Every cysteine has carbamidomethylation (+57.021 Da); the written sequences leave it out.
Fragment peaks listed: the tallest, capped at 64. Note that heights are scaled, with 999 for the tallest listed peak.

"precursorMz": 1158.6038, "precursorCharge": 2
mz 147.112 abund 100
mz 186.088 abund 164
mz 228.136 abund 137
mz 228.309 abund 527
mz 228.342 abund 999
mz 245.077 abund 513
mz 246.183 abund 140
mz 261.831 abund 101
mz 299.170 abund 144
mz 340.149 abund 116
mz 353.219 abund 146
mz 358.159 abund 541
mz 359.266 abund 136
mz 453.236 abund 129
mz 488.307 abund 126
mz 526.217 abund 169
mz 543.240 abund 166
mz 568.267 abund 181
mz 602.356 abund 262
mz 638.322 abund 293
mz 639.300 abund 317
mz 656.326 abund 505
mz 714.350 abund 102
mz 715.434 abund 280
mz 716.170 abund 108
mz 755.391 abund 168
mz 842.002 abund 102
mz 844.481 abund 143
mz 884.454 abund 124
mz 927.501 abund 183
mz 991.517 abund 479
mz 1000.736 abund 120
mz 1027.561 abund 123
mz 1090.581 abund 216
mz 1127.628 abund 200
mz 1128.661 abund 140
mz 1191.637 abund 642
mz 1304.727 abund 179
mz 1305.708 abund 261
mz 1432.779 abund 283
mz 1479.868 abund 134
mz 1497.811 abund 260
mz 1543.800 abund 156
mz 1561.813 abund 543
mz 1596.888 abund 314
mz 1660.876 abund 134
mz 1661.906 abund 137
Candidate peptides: {"EDILNAVEQLTVM[Oxidation]ELNELVK": 0.99}
Molecular formula: C100H170N24O36S
Theoretical neutral mass: 2315.1930 Da
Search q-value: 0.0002
Precursor neutral mass: 2315.193 Da
Ion assignments: y1 at 147.112; y2 at 246.183; y3 at 359.266; y4 at 488.307; y5 at 602.356; y6 at 715.434; y7 at 844.481; y8 at 991.517; y9 at 1090.581; y10 at 1191.637; y11 at 1304.727; y12 at 1432.779; y13 at 1561.813; y14 at 1660.876; b2 at 245.077; b3 at 358.159; b6 at 656.326; b7 at 755.391; y10-64 at 1127.628; y13-64 at 1497.811; y13-18 at 1543.800; y14-64 at 1596.888; y18-18^2 at 1027.561; b3-18 at 340.149; b4-18 at 453.236; b5-17 at 568.267; b6-18 at 638.322; b6-17 at 639.300; NA internal at 186.088; LN internal at 228.136; LNA internal at 299.170

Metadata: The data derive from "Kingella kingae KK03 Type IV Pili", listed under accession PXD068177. The sample comes from Kingella kingae PYKK081. Proteomic identification of proteins in purified type IV pili from wild-type Kingella kingae strain KK03, used to find the minor pilins that make up the pilus. A single pilus preparation was analysed; the rest of the study used genetics, adherence, motility and transformation assays. Conditions of this sample: strain: KK03; genotype: wild type; material: purified type IV pili; medium: chocolate agar. Enzyme used for proteolysis: trypsin. These spectra were measured on Orbitrap Exploris 480.